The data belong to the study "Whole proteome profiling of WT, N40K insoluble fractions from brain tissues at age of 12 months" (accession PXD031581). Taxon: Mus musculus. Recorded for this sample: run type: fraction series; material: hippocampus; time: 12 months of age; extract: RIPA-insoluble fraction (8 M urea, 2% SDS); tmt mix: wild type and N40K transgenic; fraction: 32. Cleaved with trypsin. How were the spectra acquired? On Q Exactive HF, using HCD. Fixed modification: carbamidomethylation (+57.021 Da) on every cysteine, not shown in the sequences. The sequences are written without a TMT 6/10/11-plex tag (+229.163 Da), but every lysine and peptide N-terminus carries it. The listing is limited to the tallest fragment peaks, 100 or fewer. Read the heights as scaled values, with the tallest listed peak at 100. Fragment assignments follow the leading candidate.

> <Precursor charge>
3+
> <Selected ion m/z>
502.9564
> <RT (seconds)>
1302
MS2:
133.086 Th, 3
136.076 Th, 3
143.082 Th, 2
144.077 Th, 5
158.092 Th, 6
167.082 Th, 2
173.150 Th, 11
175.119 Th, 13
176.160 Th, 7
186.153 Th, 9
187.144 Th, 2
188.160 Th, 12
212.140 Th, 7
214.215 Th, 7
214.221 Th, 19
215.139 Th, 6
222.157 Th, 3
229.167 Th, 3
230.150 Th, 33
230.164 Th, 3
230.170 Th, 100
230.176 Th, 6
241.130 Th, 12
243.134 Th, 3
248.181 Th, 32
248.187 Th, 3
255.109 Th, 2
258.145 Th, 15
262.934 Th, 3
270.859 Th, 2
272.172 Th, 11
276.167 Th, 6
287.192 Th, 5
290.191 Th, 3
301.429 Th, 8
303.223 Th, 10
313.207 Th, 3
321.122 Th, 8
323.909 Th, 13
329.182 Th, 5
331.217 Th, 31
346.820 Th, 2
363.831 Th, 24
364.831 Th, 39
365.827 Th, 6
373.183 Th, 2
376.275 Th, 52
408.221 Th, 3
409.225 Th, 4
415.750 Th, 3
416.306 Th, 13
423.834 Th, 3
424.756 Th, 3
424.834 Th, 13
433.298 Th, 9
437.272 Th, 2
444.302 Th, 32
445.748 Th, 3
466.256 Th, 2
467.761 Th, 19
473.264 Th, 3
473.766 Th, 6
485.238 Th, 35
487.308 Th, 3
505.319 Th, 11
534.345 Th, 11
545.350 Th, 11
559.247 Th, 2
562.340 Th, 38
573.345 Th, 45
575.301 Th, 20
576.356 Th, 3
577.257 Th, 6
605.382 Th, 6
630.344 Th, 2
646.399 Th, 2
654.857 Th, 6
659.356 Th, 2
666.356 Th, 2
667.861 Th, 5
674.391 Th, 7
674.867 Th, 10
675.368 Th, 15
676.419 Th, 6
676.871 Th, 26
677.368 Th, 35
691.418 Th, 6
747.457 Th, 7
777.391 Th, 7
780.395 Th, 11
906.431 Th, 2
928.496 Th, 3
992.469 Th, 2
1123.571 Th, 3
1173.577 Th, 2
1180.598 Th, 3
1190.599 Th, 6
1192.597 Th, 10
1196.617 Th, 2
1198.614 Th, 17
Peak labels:
- 376.275: y1
- 505.319: y2
- 562.340: y3
- 677.368: y4
- 467.761: y6(2+)
- 331.217: b1
- 444.302: b2
- 573.345: b3
- 674.391: b4
- 415.750: b5(2+)
- 473.264: b6(2+)
- 487.308: y2-H2O
- 659.356: y4-H2O
- 928.496: b6-NH3
- 303.223: a1
- 416.306: a2
- 545.350: a3
- 646.399: a4
- 373.183: int TRD
- 230.170: intact tag
Putative peptide: TIETRDGEK
Estimated confidence: almost certain, 99%
Could also be: n/a
Modified residues: only the fixed ones
Elemental formula: C58[13C]8H113N15[15N]2O22
Precursor error: +1.2 ppm
Explained intensity: 39%
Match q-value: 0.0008
Species: Mus musculus